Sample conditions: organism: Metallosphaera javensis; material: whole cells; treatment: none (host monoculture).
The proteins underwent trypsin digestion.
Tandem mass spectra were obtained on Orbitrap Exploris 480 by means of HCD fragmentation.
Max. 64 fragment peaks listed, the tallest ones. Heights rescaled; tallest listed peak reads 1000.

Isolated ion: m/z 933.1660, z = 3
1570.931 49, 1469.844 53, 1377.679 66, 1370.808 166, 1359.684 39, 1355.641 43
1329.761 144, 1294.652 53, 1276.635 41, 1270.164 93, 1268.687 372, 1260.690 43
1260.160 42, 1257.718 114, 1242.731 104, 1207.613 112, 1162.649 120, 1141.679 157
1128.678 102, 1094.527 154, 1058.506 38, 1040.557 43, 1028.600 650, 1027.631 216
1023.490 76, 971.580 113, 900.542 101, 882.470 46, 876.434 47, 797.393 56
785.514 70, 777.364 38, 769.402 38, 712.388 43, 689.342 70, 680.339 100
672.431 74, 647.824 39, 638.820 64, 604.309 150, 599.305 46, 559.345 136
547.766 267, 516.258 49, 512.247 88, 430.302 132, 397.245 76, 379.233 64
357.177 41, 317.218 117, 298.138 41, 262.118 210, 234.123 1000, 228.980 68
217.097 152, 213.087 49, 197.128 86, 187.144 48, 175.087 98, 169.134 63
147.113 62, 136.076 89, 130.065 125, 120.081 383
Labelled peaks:
* 147.113 = y1 +K
* 317.218 = y3 +GL
* 430.302 = y4 +L
* 559.345 = y5 +E
* 672.431 = y6 +I
* 785.514 = y7 +L
* 900.542 = y8 +D
* 971.580 = y9 +A
* 1028.600 = y10 +G
* 1141.679 = y11 +I
* 1242.731 = y12 +T
* 1329.761 = y13 +S
* 1162.649 = y22^2
* 1268.687 = y24^2 +PD
* 262.118 = b2 +NF
* 777.364 = b6
* 1058.506 = b9 +PPS
* 1355.641 = b12 +PEA
* 876.434 = b16-H2O^2
* 234.123 = a2
* 213.087 = internal-PD
* 298.138 = internal-PEA
* 357.177 = internal-IGAD
* 516.258 = internal-PDFR
* 599.305 = internal-PEALST
* 120.081 = F immonium
Ranking:
  NFPDFRPPSPEALSTIGADLIELGLK | very high
Modifications: none; Calculated monoisotopic mass: 2796.4698 Da; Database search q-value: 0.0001; Stretches of unproven order: N1-F2, P3-D4, F5-R6, P7-S9, P10-A12, G24-L25